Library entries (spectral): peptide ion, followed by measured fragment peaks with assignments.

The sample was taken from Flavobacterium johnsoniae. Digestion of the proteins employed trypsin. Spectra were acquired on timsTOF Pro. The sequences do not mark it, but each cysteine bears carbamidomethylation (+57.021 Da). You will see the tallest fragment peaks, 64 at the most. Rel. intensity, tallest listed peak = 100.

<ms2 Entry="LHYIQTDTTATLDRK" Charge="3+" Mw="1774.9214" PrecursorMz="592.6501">
<MZ>234.120 249.156 251.150 303.213 314.187 322.690 329.124 343.199 399.194 402.729 405.221 414.211 427.724 430.703 435.247 442.202 453.731 453.761 454.260 455.230 457.648 460.723 487.923 496.746 497.731 509.768 524.278 527.306 528.761 531.328 536.943 543.280 549.945 555.953 564.284 573.788 586.972 598.786 600.799 625.833 626.328 632.371 642.315 642.344 645.372 655.352 664.342 682.380 682.868 703.407 703.449 722.336 757.407 763.392 804.454 834.473 860.397 871.431 905.502 954.462 1020.531 1122.597 1525.798 1775.929</MZ>
<y>10 8 26 17 7 7 6 8 6 17 6 34 7 7 6 6 7 6 7 6 6 7 6 7 7 6 6 6 17 24 7 7 15 18 7 7 7 9 6 6 6 73 9 7 11 23 8 7 6 47 9 8 6 26 23 24 6 9 24 25 8 6 51 100</y>
<ion>"" "" "b2" "y2" "" "" "" "y6-H2O++" "" "y7++" "" "b3" "" "" "" "" "" "" "" "" "" "" "" "" "" "" "" "" "b9-NH3++" "y4" "" "" "" "" "" "" "precursor-NH3+++" "" "" "" "" "y5" "" "" "" "b5" "" "" "" "y6" "" "" "" "y13++" "y7" "" "" "b7" "y8" "b8-H2O" "y9" "" "y13" "precursor"</ion>
</ms2>
Estimated probability: 0.99